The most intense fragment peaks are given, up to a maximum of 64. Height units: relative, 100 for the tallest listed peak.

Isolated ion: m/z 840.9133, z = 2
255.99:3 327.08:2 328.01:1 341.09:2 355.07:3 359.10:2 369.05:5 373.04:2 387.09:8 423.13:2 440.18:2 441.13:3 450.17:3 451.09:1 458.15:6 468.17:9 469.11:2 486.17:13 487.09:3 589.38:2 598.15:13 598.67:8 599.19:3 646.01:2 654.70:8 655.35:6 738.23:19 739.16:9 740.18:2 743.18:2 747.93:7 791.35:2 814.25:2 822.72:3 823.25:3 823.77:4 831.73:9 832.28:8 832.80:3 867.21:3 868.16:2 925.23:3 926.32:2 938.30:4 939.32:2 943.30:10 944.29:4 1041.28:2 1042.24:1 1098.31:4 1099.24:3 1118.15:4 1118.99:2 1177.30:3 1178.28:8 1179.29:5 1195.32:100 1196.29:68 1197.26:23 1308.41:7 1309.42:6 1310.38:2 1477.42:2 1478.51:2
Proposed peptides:
1. VSSVLPGCAEPWNHGK (99%)
Mass error: +1.8 ppm
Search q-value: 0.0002
Protein: Immunoglobulin heavy constant alpha 1 (IGHA1, P01876)
Residues: 185-200
Peptide ends: one end was not made by the enzyme
Ion assignments: 255.99 -> b3-H2O; 341.09 -> y3; 355.07 -> b4-H2O; 373.04 -> b4; 458.15 -> a5; 468.17 -> b5-H2O; 486.17 -> b5; 487.09 -> b5 isotope; 598.15 -> y11++; 654.70 -> y12++; 738.23 -> y6; 739.16 -> y6 isotope; 747.93 -> y14++; 814.25 -> b9; 831.73 -> precursor-H2O++; 867.21 -> y7; 868.16 -> y7 isotope; 925.23 -> b10-H2O; 938.30 -> y8; 939.32 -> y8 isotope; 943.30 -> b10; 944.29 -> b10 isotope; 1098.31 -> y10; 1099.24 -> y10 isotope; 1177.30 -> y11-H2O; 1178.28 -> y11-NH3; 1179.29 -> y11-NH3 isotope; 1195.32 -> y11; 1196.29 -> y11 isotope; 1308.41 -> y12; 1309.42 -> y12 isotope

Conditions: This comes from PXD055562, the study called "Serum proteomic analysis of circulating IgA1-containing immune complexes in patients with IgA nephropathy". Organism of origin: Homo sapiens. Proteins were cut into peptides with trypsin. Acquisition instrument: LTQ Orbitrap Velos. Fragments were measured at unit resolution, so match them within 0.5 m/z.